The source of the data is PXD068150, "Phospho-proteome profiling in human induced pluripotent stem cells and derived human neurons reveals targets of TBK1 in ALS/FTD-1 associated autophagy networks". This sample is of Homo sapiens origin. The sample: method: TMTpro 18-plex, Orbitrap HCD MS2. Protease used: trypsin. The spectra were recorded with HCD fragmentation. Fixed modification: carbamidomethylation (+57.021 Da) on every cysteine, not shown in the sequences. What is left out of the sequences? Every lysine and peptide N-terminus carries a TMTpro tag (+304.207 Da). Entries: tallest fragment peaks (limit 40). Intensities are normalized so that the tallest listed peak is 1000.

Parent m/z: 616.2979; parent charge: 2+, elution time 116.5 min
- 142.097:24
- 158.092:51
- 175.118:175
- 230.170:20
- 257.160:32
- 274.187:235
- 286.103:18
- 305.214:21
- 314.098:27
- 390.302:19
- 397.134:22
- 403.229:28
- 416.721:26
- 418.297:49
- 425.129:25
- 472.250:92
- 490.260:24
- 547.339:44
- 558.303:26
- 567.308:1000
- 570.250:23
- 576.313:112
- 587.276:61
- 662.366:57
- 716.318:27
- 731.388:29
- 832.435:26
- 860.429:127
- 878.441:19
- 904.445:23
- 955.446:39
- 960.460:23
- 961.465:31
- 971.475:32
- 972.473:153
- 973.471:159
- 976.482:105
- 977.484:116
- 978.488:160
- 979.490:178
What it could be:
1. LEDS(+79.97)EVR: 99%
PTMs: phosphorylation on S4 | Molecular formula: C42[13C]7H84N11[15N]2O21P | Theoretical neutral mass: 1230.5818 Da | Error: -0.4 ppm | Intensity explained: 59% | From protein: Cell cycle and apoptosis regulator protein 2 (CCAR2, Q8N163) | Protein positions: 668-674 | Organism: Homo sapiens
Assignments:
- 142.097:24 (none)
- 158.092:51 (y1-NH3)
- 175.118:175 (y1)
- 230.170:20 (none)
- 257.160:32 (y2-NH3)
- 274.187:235 (y2)
- 286.103:18 (none)
- 305.214:21 (whole tag)
- 314.098:27 (none)
- 390.302:19 (a1)
- 397.134:22 (none)
- 403.229:28 (y3)
- 416.721:26 (none)
- 418.297:49 (b1)
- 425.129:25 (none)
- 472.250:92 (y4-H3PO4)
- 490.260:24 (none)
- 547.339:44 (b2)
- 558.303:26 (none)
- 567.308:1000 (p-H3PO4++)
- 570.250:23 (none)
- 576.313:112 (none)
- 587.276:61 (y5-H3PO4)
- 662.366:57 (b3)
- 716.318:27 (y6-H3PO4)
- 731.388:29 (b4-H3PO4)
- 832.435:26 (none)
- 860.429:127 (b5-H3PO4)
- 878.441:19 (none)
- 904.445:23 (none)
- 955.446:39 (none)
- 960.460:23 (none)
- 961.465:31 (none)
- 971.475:32 (none)
- 972.473:153 (none)
- 973.471:159 (none)
- 976.482:105 (none)
- 977.484:116 (none)
- 978.488:160 (none)
- 979.490:178 (none)